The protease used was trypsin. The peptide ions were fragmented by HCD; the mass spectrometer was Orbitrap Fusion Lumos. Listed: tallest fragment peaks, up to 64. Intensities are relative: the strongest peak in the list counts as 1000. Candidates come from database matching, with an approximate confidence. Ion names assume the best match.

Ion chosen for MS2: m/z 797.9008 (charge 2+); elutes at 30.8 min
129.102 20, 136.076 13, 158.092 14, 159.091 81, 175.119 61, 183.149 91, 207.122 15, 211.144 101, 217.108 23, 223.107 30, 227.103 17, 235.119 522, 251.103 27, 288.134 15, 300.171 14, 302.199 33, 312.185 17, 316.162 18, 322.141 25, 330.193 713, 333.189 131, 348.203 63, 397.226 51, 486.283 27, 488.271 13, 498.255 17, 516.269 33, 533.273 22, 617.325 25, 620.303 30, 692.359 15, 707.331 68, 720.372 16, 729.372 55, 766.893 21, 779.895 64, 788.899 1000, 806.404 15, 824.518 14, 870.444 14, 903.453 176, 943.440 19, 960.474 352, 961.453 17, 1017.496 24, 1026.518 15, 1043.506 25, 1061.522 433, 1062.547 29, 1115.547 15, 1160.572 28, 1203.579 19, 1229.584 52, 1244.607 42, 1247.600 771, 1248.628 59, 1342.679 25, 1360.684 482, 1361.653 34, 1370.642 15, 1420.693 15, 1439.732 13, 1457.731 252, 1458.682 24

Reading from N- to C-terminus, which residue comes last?
That is arginine (R).

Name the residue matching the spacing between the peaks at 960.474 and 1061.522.
The distance between the peaks is 101.048, which fits the residue mass of threonine (T), 101.048.

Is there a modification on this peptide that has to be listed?
No, none.

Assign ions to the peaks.
y1 +R: 175.12
y3 +GT: 333.19
y5 +AE: 533.27
y6 +S: 620.30
y7 +S: 707.33
y8 +V: 806.40
y9 +P: 903.45
y10 +G: 960.47
y11 +T: 1061.52
y12 +W: 1247.60
y13 +L: 1360.68
y14 +P: 1457.73
y14²⁺: 729.37
b2 +HP: 235.12
b3 +L: 348.20
b10: 1062.55
b14: 1420.69
y1-NH3: 158.09
y3-NH3: 316.16
y10-NH3: 943.44
y11-H2O: 1043.51
y12-H2O: 1229.58
y13-H2O: 1342.68
y14-H2O: 1439.73
y14-H2O²⁺: 720.37
b2-H2O: 217.11
b3-H2O: 330.19
b4-H2O: 516.27
b5-H2O: 617.33
b12-H2O: 1244.61
a2: 207.12
precursor-H2O²⁺: 788.90
int(PL-CO): 183.15
int(PL): 211.14
int(WT): 288.13
int(LW): 300.17
int(PLW): 397.23
W immonium: 159.09

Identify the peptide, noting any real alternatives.
HPLWTGPVSSAEGTR
Reliability: 0.99

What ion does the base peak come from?
m/z 788.899, ion precursor-H2O²⁺, the whole peptide after loss of water.